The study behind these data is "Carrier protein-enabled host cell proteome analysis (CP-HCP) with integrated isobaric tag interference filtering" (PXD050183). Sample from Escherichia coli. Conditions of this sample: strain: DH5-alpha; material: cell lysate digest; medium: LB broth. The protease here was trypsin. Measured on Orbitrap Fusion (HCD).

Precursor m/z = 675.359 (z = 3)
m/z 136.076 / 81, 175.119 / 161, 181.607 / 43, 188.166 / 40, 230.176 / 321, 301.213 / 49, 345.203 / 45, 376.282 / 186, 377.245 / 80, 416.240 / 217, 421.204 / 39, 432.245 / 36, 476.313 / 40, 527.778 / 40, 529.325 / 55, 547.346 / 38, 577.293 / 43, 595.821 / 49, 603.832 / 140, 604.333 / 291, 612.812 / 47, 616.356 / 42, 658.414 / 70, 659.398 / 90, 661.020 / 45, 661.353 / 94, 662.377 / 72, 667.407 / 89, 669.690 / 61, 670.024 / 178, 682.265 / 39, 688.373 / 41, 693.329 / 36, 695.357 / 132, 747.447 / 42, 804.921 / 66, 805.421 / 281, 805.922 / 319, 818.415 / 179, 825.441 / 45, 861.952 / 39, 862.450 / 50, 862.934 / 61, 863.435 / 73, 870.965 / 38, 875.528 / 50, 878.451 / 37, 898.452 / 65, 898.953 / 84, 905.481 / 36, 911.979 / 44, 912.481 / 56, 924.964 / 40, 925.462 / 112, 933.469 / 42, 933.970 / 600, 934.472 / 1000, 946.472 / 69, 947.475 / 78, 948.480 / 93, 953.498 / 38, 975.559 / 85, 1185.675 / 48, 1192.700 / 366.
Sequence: no reliable match
Precursor neutral mass: 2023.055 Da